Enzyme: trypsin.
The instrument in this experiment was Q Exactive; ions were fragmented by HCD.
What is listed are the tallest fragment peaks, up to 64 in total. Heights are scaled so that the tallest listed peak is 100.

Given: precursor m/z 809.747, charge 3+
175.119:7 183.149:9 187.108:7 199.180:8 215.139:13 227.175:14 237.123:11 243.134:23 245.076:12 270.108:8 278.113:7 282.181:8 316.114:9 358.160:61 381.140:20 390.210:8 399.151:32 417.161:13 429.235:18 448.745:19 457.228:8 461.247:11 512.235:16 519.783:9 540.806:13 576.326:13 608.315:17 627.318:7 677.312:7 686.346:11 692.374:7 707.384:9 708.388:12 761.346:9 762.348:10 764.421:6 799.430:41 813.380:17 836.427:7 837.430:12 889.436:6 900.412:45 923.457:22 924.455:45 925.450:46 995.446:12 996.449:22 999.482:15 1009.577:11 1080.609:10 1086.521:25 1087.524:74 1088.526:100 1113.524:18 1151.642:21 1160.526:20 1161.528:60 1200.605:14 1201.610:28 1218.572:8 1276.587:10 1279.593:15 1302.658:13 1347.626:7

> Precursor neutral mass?
First m/z − 1.00728, then × 3: 2426.219 Da.

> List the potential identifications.
LRGETELPIAAYNVSGEYAM(ox)VK (confidence 99%)

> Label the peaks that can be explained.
{"900.412": "y8", "799.430": "b7", "1151.642": "b11", "448.745": "b8++", "1113.524": "y10", "813.380": "y7", "999.482": "y9", "540.806": "b10++", "576.326": "b11++", "1009.577": "b9", "686.346": "b6", "1080.609": "b10", "1276.587": "y11", "282.181": "internal PIA", "1347.626": "y12", "627.318": "y5"}
Probably co-isolated: EDATIYSEVFATNR [z=2] - y1 175.119, b2 245.076, b3 316.114, y3 390.210, b4 417.161, y4 461.247, y5 608.315, y6 707.384, y7 836.427, y8 923.457, y9 1086.521